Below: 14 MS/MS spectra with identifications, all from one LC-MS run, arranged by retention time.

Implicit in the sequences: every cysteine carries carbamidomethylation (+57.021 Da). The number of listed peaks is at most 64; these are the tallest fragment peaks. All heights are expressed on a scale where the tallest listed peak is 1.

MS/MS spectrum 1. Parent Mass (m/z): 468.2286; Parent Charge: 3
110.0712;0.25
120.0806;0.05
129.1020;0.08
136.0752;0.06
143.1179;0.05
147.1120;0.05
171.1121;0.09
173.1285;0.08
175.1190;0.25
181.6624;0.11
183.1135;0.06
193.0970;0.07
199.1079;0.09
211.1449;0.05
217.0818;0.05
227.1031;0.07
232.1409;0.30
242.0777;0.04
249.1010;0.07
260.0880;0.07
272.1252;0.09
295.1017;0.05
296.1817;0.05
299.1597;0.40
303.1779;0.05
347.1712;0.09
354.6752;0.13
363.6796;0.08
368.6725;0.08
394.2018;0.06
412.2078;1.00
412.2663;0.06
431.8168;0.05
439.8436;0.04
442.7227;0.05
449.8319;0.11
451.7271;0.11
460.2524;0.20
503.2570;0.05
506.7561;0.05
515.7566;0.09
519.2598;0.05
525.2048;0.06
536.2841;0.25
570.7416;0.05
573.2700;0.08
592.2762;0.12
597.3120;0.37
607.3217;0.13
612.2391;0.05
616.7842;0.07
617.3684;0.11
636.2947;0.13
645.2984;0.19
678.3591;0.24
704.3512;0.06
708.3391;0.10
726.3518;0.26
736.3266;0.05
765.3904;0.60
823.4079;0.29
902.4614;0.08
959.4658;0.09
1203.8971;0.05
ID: LGSDAGHSAAPTYR
Est. probability: 0.99
Formula: C59H91N19O21 | Protein match: Phthiocerol dimycocerosate exporter MmpL7 (mmpL7, P9WJU7) | Organism: Mycobacterium tuberculosis
Labelled peaks: 175.1190 [y1 +R], 536.2841 [y4 +PTY], 607.3217 [y5 +A], 678.3591 [y6 +A], 765.3904 [y7 +S], 451.7271 [y8^2+ +H], 959.4658 [y9 +G], 515.7566 [y10^2+ +A], 573.2700 [y11^2+ +D], 616.7842 [y12^2+ +S], 645.2984 [y13^2+ +G], 171.1121 [b2 +LG], 519.2598 [y4-17], 442.7227 [y8-18^2+], 506.7561 [y10-18^2+], 636.2947 [y13-18^2+], 143.1179 [a2], 242.0777 [int GSD-18], 260.0880 [int GSD], 110.0712 [imm. H], 136.0752 [imm. Y]
Probably co-isolated: IPEHLDGR (2+), giving 211.1449 [b2], 232.1409 [y2], 460.2524 [y4], 597.3120 [y5], 726.3518 [y6], 823.4079 [y7]

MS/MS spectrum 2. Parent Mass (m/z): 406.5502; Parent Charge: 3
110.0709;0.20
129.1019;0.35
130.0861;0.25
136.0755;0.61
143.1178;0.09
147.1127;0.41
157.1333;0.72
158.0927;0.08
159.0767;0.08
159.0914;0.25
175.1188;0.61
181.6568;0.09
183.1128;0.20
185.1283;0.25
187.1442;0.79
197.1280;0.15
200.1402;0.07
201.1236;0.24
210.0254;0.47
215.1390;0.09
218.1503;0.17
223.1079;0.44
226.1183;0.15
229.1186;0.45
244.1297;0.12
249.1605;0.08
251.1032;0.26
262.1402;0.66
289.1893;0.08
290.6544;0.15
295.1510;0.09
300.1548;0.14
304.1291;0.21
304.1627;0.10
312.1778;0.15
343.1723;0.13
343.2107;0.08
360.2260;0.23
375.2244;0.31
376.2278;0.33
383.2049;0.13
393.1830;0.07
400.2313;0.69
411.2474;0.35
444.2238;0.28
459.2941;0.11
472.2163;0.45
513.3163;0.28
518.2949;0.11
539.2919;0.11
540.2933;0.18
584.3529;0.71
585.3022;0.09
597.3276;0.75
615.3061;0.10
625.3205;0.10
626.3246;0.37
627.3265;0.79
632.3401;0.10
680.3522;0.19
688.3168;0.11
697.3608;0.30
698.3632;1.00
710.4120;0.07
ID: KESVEDAVAAAK
Est. probability: 0.90
Formula: C51H88N14O20 | Protein match: Chaperonin GroEL 1 (groEL1, P9WPE9) | Organism: Mycobacterium tuberculosis
Labelled peaks: 147.1127 [y1 +K], 218.1503 [y2 +A], 289.1893 [y3 +A], 360.2260 [y4 +A], 459.2941 [y5 +V], 688.3168 [b6], 129.1019 [y1-18], 130.0861 [y1-17], 200.1402 [y2-18], 201.1236 [y2-17]

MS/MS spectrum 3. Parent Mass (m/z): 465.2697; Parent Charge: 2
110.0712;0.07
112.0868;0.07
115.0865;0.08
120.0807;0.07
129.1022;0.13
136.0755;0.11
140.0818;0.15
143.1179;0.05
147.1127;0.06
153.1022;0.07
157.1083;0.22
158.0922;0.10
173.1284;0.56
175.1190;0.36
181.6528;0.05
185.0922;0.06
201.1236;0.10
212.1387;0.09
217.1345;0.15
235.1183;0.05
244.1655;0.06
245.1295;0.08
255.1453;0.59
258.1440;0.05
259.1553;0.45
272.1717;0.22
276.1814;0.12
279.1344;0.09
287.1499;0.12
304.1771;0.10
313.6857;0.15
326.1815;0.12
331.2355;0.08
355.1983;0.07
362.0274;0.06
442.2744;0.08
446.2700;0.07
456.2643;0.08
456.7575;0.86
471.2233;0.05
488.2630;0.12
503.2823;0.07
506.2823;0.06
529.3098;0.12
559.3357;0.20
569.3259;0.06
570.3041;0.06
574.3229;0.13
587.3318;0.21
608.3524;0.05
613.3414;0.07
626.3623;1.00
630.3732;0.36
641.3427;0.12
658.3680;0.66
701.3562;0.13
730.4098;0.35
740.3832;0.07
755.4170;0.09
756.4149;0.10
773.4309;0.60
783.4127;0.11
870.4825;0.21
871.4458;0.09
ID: RFPSVAPR
Est. probability: 0.99
Formula: C42H68N14O10 | Protein match: L-gulono-1,4-lactone dehydrogenase (Rv1771, P9WIT3) | Organism: Mycobacterium tuberculosis
Labelled peaks: 175.1190 [y1 +R], 272.1717 [y2 +P], 442.2744 [y4 +VA], 529.3098 [y5 +S], 626.3623 [y6 +P], 313.6857 [y6^2+], 773.4309 [y7 +F], 304.1771 [b2 +RF], 488.2630 [b4 +PS], 587.3318 [b5 +V], 658.3680 [b6 +A], 755.4170 [b7 +P], 157.1083 [y1-18], 158.0922 [y1-17], 255.1453 [y2-17], 326.1815 [y3-17], 608.3524 [y6-18], 287.1499 [b2-17], 569.3259 [b5-18], 570.3041 [b5-17], 641.3427 [b6-17], 276.1814 [a2], 559.3357 [a5], 630.3732 [a6], 456.2643 [precursor-18^2+], 456.7575 [precursor-17^2+], 185.0922 [int PS], 217.1345 [int FP-28], 245.1295 [int FP], 258.1440 [int SVA], 355.1983 [int PSVA], 112.0868 [imm. R-17], 120.0807 [imm. F]

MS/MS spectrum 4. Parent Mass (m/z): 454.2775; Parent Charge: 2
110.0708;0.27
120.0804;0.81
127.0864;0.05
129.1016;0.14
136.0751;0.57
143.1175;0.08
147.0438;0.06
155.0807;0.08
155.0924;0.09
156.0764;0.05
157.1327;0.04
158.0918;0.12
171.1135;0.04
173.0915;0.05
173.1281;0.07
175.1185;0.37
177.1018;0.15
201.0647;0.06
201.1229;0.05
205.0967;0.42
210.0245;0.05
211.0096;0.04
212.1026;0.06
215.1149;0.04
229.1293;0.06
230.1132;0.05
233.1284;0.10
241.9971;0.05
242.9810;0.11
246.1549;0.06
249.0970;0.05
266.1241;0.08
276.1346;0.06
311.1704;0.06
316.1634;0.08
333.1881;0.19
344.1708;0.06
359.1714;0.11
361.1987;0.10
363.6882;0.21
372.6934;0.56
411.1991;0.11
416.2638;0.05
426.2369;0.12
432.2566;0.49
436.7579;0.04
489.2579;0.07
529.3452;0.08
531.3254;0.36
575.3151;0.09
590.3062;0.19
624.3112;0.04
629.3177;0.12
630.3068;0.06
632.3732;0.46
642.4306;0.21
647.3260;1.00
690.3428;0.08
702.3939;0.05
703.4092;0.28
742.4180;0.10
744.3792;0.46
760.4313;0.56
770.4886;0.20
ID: HQLIGIAR
Est. probability: 0.99
Formula: C40H70N14O10 | Protein match: Probable transcriptional regulatory protein (Probably TetR-family) (Rv1019, P96381) | Organism: Mycobacterium tuberculosis
Labelled peaks: 175.1185 [y1 +R], 246.1549 [y2 +A], 416.2638 [y4 +GI], 529.3452 [y5 +I], 642.4306 [y6 +L], 770.4886 [y7 +Q], 266.1241 [b2 +HQ], 158.0918 [y1-17], 229.1293 [y2-17], 249.0970 [b2-17], 361.1987 [b3-18], 110.0708 [imm. H]
Probably co-isolated: FGATVVSAR (2+), giving 205.0967 [b2], 276.1346 [b3], 333.1881 [y3], 432.2566 [y4], 531.3254 [y5], 575.3151 [b6], 632.3732 [y6], 703.4092 [y7], 760.4313 [y8]

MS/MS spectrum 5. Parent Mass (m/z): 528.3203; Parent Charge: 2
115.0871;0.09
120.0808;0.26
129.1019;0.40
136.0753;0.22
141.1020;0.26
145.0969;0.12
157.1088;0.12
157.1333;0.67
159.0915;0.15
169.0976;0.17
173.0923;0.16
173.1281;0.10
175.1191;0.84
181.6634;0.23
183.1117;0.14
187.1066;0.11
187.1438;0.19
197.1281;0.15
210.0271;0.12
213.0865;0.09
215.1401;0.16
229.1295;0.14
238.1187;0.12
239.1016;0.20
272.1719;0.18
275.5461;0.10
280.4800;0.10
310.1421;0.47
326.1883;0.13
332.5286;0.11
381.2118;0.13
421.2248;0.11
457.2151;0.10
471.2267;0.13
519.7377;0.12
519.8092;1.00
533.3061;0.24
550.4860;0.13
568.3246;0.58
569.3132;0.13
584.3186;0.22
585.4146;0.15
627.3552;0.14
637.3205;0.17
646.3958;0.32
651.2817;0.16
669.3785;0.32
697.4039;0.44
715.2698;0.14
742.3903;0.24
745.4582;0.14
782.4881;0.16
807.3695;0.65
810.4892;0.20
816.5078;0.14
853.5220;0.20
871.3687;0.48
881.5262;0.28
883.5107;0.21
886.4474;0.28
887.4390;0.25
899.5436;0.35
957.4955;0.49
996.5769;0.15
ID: RANEILLAR
Est. probability: 0.99
Formula: C45H82N16O13 | Protein match: Probable phosphoglucomutase PgmA (Glucose phosphomutase) (PGM) (pgmA, I6Y2G3) | Organism: Mycobacterium tuberculosis
Labelled peaks: 175.1191 [y1 +R], 585.4146 [y5], 899.5436 [y8 +ANE], 471.2267 [b4], 584.3186 [b5 +I], 697.4039 [b6 +L], 810.4892 [b7 +L], 881.5262 [b8 +A], 157.1088 [y1-18], 229.1295 [y2-17], 782.4881 [a7], 519.8092 [precursor-17^2+]

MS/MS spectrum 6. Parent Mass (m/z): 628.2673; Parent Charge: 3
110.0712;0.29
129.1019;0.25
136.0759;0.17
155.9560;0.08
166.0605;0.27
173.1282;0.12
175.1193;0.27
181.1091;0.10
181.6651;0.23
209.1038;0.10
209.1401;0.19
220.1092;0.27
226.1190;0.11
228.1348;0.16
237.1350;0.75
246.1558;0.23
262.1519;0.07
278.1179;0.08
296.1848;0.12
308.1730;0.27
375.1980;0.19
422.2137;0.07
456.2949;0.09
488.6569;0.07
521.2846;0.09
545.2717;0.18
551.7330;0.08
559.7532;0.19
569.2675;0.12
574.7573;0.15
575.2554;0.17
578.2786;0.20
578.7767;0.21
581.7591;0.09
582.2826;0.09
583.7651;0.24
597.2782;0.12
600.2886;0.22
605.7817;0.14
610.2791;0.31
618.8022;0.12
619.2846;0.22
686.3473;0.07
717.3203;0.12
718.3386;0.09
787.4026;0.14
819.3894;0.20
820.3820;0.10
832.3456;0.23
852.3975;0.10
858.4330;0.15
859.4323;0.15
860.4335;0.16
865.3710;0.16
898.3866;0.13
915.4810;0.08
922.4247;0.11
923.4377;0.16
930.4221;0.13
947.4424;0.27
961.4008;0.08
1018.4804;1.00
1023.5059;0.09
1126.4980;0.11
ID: CAINSVNYEDGDGPESR
Est. probability: 0.90
Formula: C75H115N23O32S | Protein match: Methionine synthase (metH, O33259) | Organism: Mycobacterium tuberculosis
Labelled peaks: 175.1193 [y1 +R], 262.1519 [y2 +S], 545.2717 [y5 +GPE], 717.3203 [y7 +GD], 832.3456 [y8 +D], 961.4008 [y9 +E], 922.4247 [b8], 136.0759 [imm. Y]

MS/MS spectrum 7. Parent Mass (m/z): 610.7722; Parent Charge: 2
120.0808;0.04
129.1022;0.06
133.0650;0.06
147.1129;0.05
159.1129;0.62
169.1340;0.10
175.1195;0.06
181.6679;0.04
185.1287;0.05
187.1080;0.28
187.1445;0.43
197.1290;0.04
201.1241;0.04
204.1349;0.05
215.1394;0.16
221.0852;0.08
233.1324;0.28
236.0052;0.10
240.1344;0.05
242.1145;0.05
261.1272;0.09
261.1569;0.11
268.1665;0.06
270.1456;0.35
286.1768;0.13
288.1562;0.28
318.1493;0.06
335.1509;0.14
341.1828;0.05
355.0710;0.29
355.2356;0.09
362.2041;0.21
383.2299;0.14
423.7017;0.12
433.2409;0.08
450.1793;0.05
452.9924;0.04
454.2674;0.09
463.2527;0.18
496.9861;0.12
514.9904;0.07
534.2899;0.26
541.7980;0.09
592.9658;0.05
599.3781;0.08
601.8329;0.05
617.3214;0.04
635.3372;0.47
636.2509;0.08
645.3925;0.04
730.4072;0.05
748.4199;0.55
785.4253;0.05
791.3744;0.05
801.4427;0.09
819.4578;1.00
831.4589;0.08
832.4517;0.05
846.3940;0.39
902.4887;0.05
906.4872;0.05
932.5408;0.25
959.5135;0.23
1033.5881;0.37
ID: ASTDPLWDCR
Est. probability: 0.90
Formula: C51H77N15O18S | Protein match: Conserved protein (Rv2956, I6Y242) | Organism: Mycobacterium tuberculosis
Labelled peaks: 175.1195 [y1 +R], 335.1509 [y2 +C], 450.1793 [y3 +D], 846.3940 [y6 +PLW], 423.7017 [y6^2+], 242.1145 [b3-18]
Probably co-isolated: SVTIALTATTGGK (2+), giving 147.1129 [y1], 187.1080 [b2], 204.1349 [y2], 261.1569 [y3], 288.1562 [b3], 362.2041 [y4], 463.2527 [y5], 534.2899 [y6], 635.3372 [y7], 748.4199 [y8], 819.4578 [y9], 932.5408 [y10], 1033.5881 [y11]

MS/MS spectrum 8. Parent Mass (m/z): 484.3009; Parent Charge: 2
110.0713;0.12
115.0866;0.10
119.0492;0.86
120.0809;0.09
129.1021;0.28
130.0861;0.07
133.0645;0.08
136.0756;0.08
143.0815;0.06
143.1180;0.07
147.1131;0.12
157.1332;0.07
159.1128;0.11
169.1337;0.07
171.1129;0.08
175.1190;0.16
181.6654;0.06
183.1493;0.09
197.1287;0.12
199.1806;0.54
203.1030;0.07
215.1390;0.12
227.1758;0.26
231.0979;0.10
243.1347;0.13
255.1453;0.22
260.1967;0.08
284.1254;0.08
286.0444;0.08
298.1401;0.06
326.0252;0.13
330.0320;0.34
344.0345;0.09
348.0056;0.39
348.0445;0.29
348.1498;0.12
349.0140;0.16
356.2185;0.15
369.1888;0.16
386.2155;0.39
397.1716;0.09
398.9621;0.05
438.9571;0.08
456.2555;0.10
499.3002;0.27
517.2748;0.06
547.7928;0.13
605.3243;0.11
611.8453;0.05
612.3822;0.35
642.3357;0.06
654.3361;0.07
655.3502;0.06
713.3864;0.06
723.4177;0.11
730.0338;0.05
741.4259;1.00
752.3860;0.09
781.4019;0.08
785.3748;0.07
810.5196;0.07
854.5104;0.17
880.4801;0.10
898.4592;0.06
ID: LLELLPNR
Est. probability: 0.99
Formula: C44H78N12O12 | Protein match: Medium/long-chain-fatty-acid--CoA/3-oxocholest-4-en-26-oate--CoA ligase (fadD19, P9WQ51) | Organism: Mycobacterium tuberculosis
Labelled peaks: 175.1190 [y1 +R], 386.2155 [y3 +PN], 499.3002 [y4 +L], 612.3822 [y5 +L], 741.4259 [y6 +E], 854.5104 [y7 +L], 227.1758 [b2 +LL], 356.2185 [b3 +E], 369.1888 [y3-17], 723.4177 [y6-18], 199.1806 [a2]

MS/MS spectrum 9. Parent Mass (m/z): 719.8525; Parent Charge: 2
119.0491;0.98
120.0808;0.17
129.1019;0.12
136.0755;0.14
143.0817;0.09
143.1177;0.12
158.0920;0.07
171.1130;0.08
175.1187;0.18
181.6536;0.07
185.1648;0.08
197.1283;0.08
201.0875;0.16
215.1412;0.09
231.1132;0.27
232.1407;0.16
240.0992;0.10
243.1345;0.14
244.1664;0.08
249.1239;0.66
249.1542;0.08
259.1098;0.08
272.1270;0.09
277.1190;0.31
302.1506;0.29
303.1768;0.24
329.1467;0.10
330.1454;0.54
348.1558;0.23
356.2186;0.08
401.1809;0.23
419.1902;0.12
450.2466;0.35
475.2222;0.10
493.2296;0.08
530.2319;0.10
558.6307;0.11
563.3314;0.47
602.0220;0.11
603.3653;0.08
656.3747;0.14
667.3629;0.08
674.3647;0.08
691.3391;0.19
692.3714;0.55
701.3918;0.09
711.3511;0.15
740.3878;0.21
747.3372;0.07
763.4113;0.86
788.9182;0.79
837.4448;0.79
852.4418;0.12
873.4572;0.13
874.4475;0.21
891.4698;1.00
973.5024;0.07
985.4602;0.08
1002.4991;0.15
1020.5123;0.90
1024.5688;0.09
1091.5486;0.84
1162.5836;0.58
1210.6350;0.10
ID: EFAAEQAELFAGR
Est. probability: 0.99
Formula: C64H95N17O21 | Protein match: ESX-5 secretion system protein EccC5 (eccC5, P9WNA5) | Organism: Mycobacterium tuberculosis
Labelled peaks: 175.1187 [y1 +R], 232.1407 [y2 +G], 303.1768 [y3 +A], 450.2466 [y4 +F], 563.3314 [y5 +L], 692.3714 [y6 +E], 763.4113 [y7 +A], 891.4698 [y8 +Q], 1020.5123 [y9 +E], 1091.5486 [y10 +A], 1162.5836 [y11 +A], 277.1190 [b2 +EF], 348.1558 [b3 +A], 419.1902 [b4 +A], 747.3372 [b7 +EQA], 158.0920 [y1-17], 674.3647 [y6-18], 873.4572 [y8-18], 874.4475 [y8-17], 1002.4991 [y9-18], 259.1098 [b2-18], 330.1454 [b3-18], 401.1809 [b4-18], 249.1239 [a2], 143.0817 [int AA], 201.0875 [int AE], 215.1412 [int EL-28], 243.1345 [int EL], 272.1270 [int AAE], 329.1467 [int AEQ], 120.0808 [imm. F]

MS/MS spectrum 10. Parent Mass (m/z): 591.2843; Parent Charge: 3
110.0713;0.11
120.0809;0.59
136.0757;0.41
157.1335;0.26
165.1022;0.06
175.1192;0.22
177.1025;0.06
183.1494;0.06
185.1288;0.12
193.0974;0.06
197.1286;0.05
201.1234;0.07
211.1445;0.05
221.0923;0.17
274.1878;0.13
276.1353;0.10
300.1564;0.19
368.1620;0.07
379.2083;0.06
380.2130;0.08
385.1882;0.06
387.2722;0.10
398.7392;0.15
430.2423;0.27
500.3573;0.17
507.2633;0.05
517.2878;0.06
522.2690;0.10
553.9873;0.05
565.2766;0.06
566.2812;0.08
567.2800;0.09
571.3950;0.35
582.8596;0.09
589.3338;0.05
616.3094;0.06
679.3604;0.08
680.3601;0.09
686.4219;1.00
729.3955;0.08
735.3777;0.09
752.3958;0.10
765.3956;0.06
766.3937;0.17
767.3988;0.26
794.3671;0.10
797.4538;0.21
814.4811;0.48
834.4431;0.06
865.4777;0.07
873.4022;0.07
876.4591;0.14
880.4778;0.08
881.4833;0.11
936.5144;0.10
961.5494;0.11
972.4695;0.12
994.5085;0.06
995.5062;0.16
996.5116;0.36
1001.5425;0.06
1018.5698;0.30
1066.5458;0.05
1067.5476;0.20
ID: ALSDADWHFIADPASR
Est. probability: 0.90
Formula: C79H114N22O25 | Protein match: ESX-1 secretion-associated protein EspI (espI, P9WJC5) | Organism: Mycobacterium tuberculosis
Labelled peaks: 175.1192 [y1 +R], 430.2423 [y4 +PAS], 616.3094 [y6 +AD], 729.3955 [y7 +I], 876.4591 [y8 +F], 507.2633 [y9^2+ +H], 794.3671 [y14^2+], 185.1288 [b2 +AL], 995.5062 [y9-18], 157.1335 [a2], 300.1564 [int IAD], 110.0713 [imm. H], 120.0809 [imm. F]

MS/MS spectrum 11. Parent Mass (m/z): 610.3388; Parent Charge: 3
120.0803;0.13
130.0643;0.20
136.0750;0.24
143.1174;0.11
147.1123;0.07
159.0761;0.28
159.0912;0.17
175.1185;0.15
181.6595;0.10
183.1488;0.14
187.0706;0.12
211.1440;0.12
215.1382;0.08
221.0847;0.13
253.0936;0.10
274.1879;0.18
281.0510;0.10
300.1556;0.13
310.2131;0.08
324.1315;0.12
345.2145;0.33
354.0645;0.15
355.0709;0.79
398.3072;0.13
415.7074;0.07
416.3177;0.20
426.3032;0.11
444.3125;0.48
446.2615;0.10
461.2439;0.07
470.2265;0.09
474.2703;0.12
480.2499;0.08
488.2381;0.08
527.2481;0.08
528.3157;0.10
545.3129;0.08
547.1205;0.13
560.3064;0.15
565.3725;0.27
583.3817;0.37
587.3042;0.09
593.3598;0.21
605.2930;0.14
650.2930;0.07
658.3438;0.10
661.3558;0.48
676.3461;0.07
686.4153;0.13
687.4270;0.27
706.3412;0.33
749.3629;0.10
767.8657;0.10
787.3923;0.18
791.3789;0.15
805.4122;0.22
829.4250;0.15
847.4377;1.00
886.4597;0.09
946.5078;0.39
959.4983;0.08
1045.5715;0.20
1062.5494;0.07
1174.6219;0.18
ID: TGLPLVSVGTVVTSEDVR
Est. probability: 0.90
Formula: C79H137N21O28 | Protein match: Putative antitoxin VapB29 (vapB29, P9WJ37) | Organism: Mycobacterium tuberculosis
Labelled peaks: 175.1185 [y1 +R], 274.1879 [y2 +V], 605.2930 [y5 +SED], 706.3412 [y6 +T], 805.4122 [y7 +V], 1062.5494 [y10 +GTV], 159.0761 [b2 +TG], 787.3923 [y7-18], 886.4597 [y8-18]
Probably co-isolated: DAITSGIEVVWTNTPTK (3+), giving 147.1123 [y1], 187.0706 [b2], 300.1556 [b3], 345.2145 [y3], 446.2615 [y4], 488.2381 [b5], 560.3064 [y5], 658.3438 [b7], 661.3558 [y6], 847.4377 [y7], 946.5078 [y8], 1045.5715 [y9], 1174.6219 [y10]

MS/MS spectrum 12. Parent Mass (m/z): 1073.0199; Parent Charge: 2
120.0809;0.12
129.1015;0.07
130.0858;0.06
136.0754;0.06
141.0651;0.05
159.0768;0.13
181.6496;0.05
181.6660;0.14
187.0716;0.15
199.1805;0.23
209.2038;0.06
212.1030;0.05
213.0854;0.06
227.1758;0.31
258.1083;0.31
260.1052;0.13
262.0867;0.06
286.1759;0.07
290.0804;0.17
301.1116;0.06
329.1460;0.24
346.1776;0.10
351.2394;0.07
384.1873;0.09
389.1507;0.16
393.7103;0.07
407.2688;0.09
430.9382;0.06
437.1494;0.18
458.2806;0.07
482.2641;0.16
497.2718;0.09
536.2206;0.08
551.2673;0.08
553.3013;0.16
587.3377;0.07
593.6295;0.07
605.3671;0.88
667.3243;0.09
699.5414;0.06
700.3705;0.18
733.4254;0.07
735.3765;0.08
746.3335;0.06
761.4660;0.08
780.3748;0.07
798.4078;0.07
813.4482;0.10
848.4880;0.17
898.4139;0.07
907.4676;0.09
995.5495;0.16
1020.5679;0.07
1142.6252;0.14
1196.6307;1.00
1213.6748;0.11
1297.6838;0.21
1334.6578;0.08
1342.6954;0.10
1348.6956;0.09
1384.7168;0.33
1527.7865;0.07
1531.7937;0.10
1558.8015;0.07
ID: DAAAMGTGQEAFFSGVPTFIK
Est. probability: 0.99
Formula: C97H145N23O30S | Protein match: Putative amidase AmiC (amiC, P9WQ95) | Organism: Mycobacterium tuberculosis
Labelled peaks: 407.2688 [y3 +FIK], 605.3671 [y5 +PT], 848.4880 [y8 +SGV], 995.5495 [y9 +F], 1142.6252 [y10 +F], 1213.6748 [y11 +A], 1342.6954 [y12 +E], 1527.7865 [y14 +GQ], 187.0716 [b2 +DA], 258.1083 [b3 +A], 329.1460 [b4 +A], 129.1015 [y1-18], 130.0858 [y1-17], 1196.6307 [y11-17], 159.0768 [a2], 260.1052 [int AMG], 346.1776 [int PTF], 120.0809 [imm. F]
Probably co-isolated: LLVCEFSTPTNALFATAYK (2+), giving 227.1758 [b2], 482.2641 [y4], 553.3013 [y5], 700.3705 [y6], 813.4482 [y7], 1297.6838 [y12], 1384.7168 [y13]

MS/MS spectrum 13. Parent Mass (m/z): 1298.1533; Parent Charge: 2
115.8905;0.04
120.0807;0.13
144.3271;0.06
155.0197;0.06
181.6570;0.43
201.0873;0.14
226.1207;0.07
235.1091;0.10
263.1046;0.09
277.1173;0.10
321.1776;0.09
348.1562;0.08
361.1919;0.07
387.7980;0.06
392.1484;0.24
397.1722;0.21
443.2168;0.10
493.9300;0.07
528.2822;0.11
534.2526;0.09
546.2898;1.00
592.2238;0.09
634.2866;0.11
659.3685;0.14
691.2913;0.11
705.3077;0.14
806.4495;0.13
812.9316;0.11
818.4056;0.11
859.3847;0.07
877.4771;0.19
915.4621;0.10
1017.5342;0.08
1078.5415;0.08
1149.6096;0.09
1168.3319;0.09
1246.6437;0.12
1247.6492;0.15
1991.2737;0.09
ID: EAVDFELPAPGSYATGIAFLPQSSK
Est. probability: 0.90
Formula: C119H179N27O38 | Protein match: Glutamate synthase [NADPH] large chain (gltB, P96218) | Organism: Mycobacterium tuberculosis
Labelled peaks: 321.1776 [y3 +SSK], 546.2898 [y5 +PQ], 659.3685 [y6 +L], 806.4495 [y7 +F], 877.4771 [y8 +A], 1017.5342 [y20^2+], 201.0873 [b2 +EA], 691.2913 [b6], 528.2822 [y5-18], 397.1722 [b4-18], 226.1207 [int PQ], 235.1091 [int YA], 263.1046 [int DF], 277.1173 [int FE], 392.1484 [int DFE], 120.0807 [imm. F]

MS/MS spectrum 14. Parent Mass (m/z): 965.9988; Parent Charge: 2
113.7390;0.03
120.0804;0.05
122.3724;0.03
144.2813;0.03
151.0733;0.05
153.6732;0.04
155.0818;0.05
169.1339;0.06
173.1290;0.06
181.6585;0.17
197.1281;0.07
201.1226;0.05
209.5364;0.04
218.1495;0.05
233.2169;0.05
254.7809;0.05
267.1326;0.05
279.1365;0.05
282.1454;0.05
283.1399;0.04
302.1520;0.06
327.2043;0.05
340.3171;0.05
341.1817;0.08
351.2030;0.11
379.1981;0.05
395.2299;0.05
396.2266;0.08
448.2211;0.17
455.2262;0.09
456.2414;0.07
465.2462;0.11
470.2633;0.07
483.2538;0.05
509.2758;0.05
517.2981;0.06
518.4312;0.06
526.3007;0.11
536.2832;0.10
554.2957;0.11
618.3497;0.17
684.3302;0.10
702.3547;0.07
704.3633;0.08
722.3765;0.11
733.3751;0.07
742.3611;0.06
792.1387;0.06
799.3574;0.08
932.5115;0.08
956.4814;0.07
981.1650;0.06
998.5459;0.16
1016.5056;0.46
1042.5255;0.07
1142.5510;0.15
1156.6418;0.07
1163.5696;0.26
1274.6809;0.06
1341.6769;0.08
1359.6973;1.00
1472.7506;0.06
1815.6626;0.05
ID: GGVSASLPVFPWDTLADAK
Est. probability: 0.90
Formula: C89H135N21O27 | Protein match: Probable aminotransferase Rv1178 (Rv1178, O50434) | Organism: Mycobacterium tuberculosis
Labelled peaks: 218.1495 [y2 +AK], 517.2981 [y5 +LAD], 618.3497 [y6 +T], 733.3751 [y7 +D], 1016.5056 [y9 +PW], 1163.5696 [y10 +F], 1359.6973 [y12 +PV], 201.1226 [y2-17], 1341.6769 [y12-18], 283.1399 [b4-18], 554.2957 [b7-18], 169.1339 [int PV-28], 197.1281 [int PV], 742.3611 [int PVFPWD], 120.0804 [imm. F]

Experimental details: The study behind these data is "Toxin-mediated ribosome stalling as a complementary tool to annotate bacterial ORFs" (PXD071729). Biological source: Mycobacterium tuberculosis H37Rv. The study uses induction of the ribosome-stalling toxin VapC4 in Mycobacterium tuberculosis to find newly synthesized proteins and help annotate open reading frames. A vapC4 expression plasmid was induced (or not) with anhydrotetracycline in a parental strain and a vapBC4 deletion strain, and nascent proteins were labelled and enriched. Digestion was done with trypsin. MS used: Orbitrap Eclipse.